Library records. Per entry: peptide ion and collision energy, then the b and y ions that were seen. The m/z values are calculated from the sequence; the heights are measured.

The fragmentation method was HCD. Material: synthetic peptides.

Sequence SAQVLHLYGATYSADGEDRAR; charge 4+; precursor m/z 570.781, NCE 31
159.076   516 (b2)
175.119   145 (y1)
201.632   140 (y3++)
246.156   44 (y2)
259.146   69 (y4++)
287.135   181 (b3)
318.677   27 (b6++)
352.178   646 (y6++)
380.507   18 (y10+++)
386.203   58 (b4)
402.257   96 (y3)
409.691   74 (y7++)
445.210   161 (y8++)
488.726   677 (y9++)
499.287   45 (b5)
517.284   50 (y4)
570.257   404 (y10++)
594.612   492 (y16+++)
620.781   399 (y11++)
632.306   276 (y17+++)
636.346   93 (b6)
656.300   126 (y12++)
665.329   290 (y18+++)
684.811   726 (y13++)
696.351   116 (b13++)
702.668   1000 (b20+++)
703.348   319 (y6)
708.015   320 (y19+++)
731.694   153 (y20+++)
749.430   99 (b7)
766.342   745 (y14++)
822.884   499 (y15++)
891.414   214 (y16++)
947.956   117 (y17++)
969.515   53 (b9)
997.490   28 (y18++)
1040.552   45 (b10)

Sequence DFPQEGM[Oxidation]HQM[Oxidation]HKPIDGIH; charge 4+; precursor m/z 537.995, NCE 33
156.077   1000 (y1)
263.103   181 (b2)
269.161   22 (y2)
326.177   195 (y6++)
326.182   195 (y3)
390.224   19 (y7++)
441.209   56 (y4)
458.754   7 (y8++)
511.575   15 (y13+++)
532.271   19 (y9++)
554.293   27 (y5)
554.589   19 (y14+++)
596.301   22 (y10++)
597.275   38 (y15+++)
629.626   245 (y16+++)
651.346   165 (y6)
664.830   14 (y11++)
766.858   14 (y13++)
779.441   10 (y7)
831.380   31 (y14++)

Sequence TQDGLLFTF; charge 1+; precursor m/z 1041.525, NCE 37
166.086   146 (y1)
230.114   1000 (b2)
267.134   378 (y2)
345.140   405 (b3)
402.162   585 (b4)
414.202   245 (y3)
515.246   204 (b5)

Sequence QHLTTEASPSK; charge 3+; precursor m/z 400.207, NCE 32
147.113   219 (y1)
166.102   66 (y3++)
234.145   321 (y2)
266.125   209 (b2)
331.198   1000 (y3)
379.209   177 (b3)
418.230   360 (y4)
489.267   333 (y5)
581.304   93 (b5)
618.309   112 (y6)
710.347   80 (b6)

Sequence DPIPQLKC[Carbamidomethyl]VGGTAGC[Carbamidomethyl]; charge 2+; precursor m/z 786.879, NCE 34
179.048   1000 (y1)
213.087   821 (b2)
236.070   737 (y2)
307.107   191 (y3)
326.171   281 (b3)
408.155   15 (y4)
423.224   31 (b4)
522.198   67 (y6)
551.282   38 (b5)
621.266   27 (y7)
624.297   179 (y12++)
664.366   52 (b6)
781.297   38 (y8)
909.392   124 (y9)
952.492   25 (b8)
1022.476   117 (y10)
1051.560   46 (b9)
1150.534   23 (y11)
1247.587   486 (y12)
1360.671   21 (y13)

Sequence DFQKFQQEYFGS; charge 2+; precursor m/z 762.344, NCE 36
106.050   383 (y1)
163.071   536 (y2)
263.103   1000 (b2)
310.140   477 (y3)
391.161   959 (b3)
397.695   136 (b6++)
461.725   157 (b7++)
473.203   49 (y4)
519.256   265 (b4)
526.246   129 (b8++)
666.325   757 (b5)
794.383   630 (b6)
922.442   376 (b7)
1051.484   566 (b8)
1214.548   121 (b9)

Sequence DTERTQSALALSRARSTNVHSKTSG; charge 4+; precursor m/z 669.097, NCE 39
163.071   933 (y2)
217.082   565 (b2)
264.119   184 (y3)
392.214   210 (y4)
409.686   215 (b7++)
479.246   180 (y5)
637.323   170 (b12++)
653.672   450 (b18+++)
686.694   333 (b19+++)
715.373   194 (y7)
731.332   148 (b6)
732.381   1000 (b20+++)
761.391   647 (b21+++)
804.090   854 (b22+++)
818.364   223 (b7)
889.401   535 (b8)
1002.485   286 (b9)

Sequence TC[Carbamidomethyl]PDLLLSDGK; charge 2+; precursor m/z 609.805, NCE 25
147.113   2 (y1)
204.134   16 (y2)
262.086   428 (b2)
319.161   8 (y3)
406.193   33 (y4)
474.165   2 (b4)
479.266   188 (y9++)
519.277   33 (y5)
559.282   64 (y10++)
587.249   5 (b5)
632.361   31 (y6)
700.333   6 (b6)
745.445   30 (y7)
813.417   5 (b7)
860.472   18 (y8)
957.525   1000 (y9)
1117.556   2 (y10)

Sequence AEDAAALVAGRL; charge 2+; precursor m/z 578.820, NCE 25
132.102   8 (y1)
201.087   350 (b2)
288.203   36 (y2)
314.711   2 (y6++)
316.114   407 (b3)
345.224   381 (y3)
385.748   5 (y8++)
387.151   324 (b4)
416.262   685 (y4)
458.188   381 (b5)
478.780   6 (y10++)
513.272   182 (b11++)
515.330   901 (y5)
529.225   375 (b6)
543.301   14 (y11++)
628.414   836 (y6)
642.309   307 (b7)
699.451   1000 (y7)
741.378   161 (b8)
770.488   580 (y8)
812.415   72 (b9)
841.525   175 (y9)
869.436   9 (b10)
956.552   453 (y10)
1025.537   11 (b11)
1085.595   6 (y11)